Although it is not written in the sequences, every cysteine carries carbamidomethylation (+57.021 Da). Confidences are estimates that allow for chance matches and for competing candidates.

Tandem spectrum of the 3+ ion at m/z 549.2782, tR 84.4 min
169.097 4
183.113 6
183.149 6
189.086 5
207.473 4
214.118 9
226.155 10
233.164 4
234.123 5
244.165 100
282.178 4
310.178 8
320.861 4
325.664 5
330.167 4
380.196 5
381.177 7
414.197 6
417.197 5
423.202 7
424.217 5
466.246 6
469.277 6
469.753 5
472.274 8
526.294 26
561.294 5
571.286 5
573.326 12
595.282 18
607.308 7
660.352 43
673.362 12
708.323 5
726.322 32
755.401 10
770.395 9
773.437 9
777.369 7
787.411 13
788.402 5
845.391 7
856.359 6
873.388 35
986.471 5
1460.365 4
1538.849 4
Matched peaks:
- y2, 244.17
- y4, 472.27
- y5, 573.33
- y6, 660.35
- y7, 773.44
- b5, 595.28
- b6, 726.32
- b7, 873.39
- b8, 986.47
- y2-H2O, 226.16
- b7-NH3, 856.36
- a7, 845.39
- ST internal, 189.09
- TLD internal, 330.17
- STLD internal, 417.20
Leading candidate: NTIHEMFLSTLDPK
Match probability: 99%
Close rivals: none in contention
Mods: none | Formula: C73H116N18O23S | Error: -3.3 ppm | Backbone bonds with an ion: 7 of 13 | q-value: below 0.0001 | Precursor neutral mass: 1644.813 Da

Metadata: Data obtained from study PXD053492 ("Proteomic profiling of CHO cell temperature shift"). organism=Cricetulus griseus. Sample details: strain: CHO-K1 (monoclonal antibody producing); material: cells; medium: SFM-II; treatment: temperature shift to 31 °C. The proteins had been digested by trypsin. Acquisition: HCD on Orbitrap Eclipse.